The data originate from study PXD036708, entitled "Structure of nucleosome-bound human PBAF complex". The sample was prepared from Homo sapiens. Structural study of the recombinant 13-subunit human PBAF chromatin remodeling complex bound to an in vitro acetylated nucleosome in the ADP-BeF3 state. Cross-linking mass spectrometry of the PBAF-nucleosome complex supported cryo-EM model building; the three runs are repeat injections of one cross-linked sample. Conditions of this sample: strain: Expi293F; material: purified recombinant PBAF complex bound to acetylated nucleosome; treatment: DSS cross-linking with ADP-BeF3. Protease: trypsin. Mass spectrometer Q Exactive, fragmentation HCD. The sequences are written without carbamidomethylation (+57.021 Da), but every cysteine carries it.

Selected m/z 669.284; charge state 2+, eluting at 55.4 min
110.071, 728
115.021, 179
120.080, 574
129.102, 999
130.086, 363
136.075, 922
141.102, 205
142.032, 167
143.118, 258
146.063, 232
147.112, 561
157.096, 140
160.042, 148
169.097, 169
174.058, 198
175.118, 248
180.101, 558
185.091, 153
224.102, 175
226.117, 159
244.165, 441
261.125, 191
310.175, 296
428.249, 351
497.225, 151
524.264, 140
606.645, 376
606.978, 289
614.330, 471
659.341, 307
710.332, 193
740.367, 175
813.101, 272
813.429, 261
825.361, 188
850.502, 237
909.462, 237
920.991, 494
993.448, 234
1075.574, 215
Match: (+42.01)-MNGPADGEVDYK
Chance of being right: 99%
Runners-up: none
Formula: C56H84N14O22S | Calculated mass: 1336.5605 Da | Intensity explained: 37% | From protein: INO80 complex subunit E (INO80E, Q8NBZ0) | Position in protein: 1-12 | Protein's organism: Homo sapiens | Observed mass: 1336.553 Da | Stretches of unproven order: N2-G3, P4-A5, G7-E8, V9-D10
Fragment matches:
129.102 y1-H2O
130.086 y1-NH3
136.075 imm. Y
146.063 a1
147.112 y1
174.058 b1
226.117 GPA internal
310.175 y2
497.225 y9++
524.264 y4
710.332 y6
825.361 y7
993.448 y9